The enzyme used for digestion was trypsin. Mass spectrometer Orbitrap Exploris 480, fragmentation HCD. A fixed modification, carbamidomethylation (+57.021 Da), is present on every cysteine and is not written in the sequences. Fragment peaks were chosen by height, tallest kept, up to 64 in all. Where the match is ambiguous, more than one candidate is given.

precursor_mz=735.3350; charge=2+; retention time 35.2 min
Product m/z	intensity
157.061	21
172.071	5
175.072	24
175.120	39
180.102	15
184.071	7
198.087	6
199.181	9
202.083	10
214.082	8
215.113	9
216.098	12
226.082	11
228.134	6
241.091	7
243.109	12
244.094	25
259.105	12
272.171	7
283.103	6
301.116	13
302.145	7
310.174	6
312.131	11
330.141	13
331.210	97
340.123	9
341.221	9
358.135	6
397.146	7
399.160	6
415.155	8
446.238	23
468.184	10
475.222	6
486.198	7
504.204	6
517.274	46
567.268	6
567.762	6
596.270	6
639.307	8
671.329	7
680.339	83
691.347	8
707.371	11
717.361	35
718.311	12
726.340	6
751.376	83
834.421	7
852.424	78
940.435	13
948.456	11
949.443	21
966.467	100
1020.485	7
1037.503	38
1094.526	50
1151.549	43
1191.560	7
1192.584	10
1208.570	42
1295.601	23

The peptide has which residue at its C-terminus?
R, arginine.

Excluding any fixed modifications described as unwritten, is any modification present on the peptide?
No modifications to list.

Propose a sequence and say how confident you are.
SSSGGGANTAYADGVR
Estimated probability: 99%

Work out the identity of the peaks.
b2-H2O 157.061, internal-GGG 172.071, b2 175.072, y1 175.120, internal-SGG-H2O 184.071, internal-NT-H2O 198.087, internal-SGG 202.083, internal-NT 216.098, internal-GAN 243.109, b3-H2O 244.094, internal-SGGG 259.105, b4-H2O 301.116, y3 331.210, b5-H2O 358.135, b6-H2O 415.155, y4 446.238, y9-NH3++ 475.222, b7-H2O 486.198, b7 504.204, y5 517.274, y12-H2O++ 567.268, y12-NH3++ 567.762, y13-NH3++ 596.270, y6 680.339, y7 751.376, y8 852.424, y9-H2O 948.456, y9-NH3 949.443, y9 966.467, y10-NH3 1020.485, y10 1037.503, y11 1094.526, y12 1151.549, y13 1208.570, y14 1295.601

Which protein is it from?
Armadillo segment polarity protein (A0A8R2C9X5), residues 562 to 577 (other genes whose proteins hold it: 3).